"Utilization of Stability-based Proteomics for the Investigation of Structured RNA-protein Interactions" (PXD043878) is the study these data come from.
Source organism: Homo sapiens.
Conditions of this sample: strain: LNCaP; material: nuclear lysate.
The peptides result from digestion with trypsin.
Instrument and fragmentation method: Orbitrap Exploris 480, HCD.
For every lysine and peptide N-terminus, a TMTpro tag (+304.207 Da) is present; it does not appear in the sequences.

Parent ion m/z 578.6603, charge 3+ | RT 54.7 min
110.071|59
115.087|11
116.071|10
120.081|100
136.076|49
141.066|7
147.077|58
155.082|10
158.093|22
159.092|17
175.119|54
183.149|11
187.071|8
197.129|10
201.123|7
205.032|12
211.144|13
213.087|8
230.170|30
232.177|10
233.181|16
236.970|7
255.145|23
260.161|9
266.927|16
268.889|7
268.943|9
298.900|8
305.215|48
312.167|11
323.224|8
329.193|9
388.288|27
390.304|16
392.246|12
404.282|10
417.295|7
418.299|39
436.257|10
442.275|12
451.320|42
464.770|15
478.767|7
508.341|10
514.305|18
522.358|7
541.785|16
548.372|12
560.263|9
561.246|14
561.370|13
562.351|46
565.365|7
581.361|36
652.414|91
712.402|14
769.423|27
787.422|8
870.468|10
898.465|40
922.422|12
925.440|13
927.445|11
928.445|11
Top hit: LMRFDDPLLGPR
Assignment confidence: high
Runners-up: none
Modifications: only the fixed ones | Calculated monoisotopic mass: 1732.9619 Da | Precursor mass error: -1.6 ppm | Matched intensity: 34% | Bond coverage: 5 of 11 | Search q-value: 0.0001 | From protein: Leucine--tRNA ligase, cytoplasmic (LARS1, Q9P2J5) | Location: 1115-1126 | Taxon: Homo sapiens | Observed mass: 1732.959 Da | Order not shown by the fragments: M2-D6, P7-L8, G10-P11
Peak assignments: Imm-F (120.081), y6 (652.414), y1 (175.119), tag ion (305.215), b1 (418.299), y2-17 (255.145), y1-17 (158.093), a1 (390.304), b6^2+ (541.785), y4 (442.275), y3-17 (312.167), y3 (329.193)